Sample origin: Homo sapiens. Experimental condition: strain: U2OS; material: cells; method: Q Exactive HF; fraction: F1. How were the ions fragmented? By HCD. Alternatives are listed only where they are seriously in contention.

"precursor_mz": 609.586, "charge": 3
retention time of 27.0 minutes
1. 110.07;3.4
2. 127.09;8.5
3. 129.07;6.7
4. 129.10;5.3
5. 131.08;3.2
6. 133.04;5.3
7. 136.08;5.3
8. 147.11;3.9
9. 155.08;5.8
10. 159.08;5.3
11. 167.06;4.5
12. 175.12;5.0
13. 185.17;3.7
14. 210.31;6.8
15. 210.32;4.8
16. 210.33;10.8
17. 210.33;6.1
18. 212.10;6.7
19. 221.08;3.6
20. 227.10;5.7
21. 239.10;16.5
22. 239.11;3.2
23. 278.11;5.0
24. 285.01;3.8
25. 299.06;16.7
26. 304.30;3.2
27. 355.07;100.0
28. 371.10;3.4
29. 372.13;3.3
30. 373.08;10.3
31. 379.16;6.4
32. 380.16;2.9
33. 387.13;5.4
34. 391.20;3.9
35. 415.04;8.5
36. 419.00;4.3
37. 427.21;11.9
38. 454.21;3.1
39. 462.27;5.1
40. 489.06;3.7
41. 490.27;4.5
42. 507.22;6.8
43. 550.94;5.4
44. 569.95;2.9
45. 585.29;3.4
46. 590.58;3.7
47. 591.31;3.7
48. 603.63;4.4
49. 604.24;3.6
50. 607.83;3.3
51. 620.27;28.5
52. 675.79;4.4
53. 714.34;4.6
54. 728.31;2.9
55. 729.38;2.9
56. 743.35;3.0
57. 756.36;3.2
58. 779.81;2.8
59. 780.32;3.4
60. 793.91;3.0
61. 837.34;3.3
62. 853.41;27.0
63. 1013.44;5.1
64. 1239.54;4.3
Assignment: PNC[Carbamidomethyl]SEPEC[Carbamidomethyl]PGNC[Carbamidomethyl]HLR (99%)
Calculated monoisotopic mass: 1825.7294 Da | Matched intensity: 27% | Protein match: Tenascin (TNC, P24821) | Residues: 183-197 | Taxon: Homo sapiens | Neutral mass: 1825.736 Da | Order not fixed by the main ion series: P1-N2, S4-E5, P6-E7, G10-N11, C12-L14
What each peak is:
imm H	110.07
imm C(cam)	133.04
y1	175.12
b2	212.10
b3	372.13
PEC[Carbamidomethyl] internal	387.13
y7^2	427.21
y8^2	507.22
y4	585.29
y10^2	620.27
y11-H2O^2	675.79
y12^2	728.31
y6	756.36
y7	853.41
y8	1013.44
y10	1239.54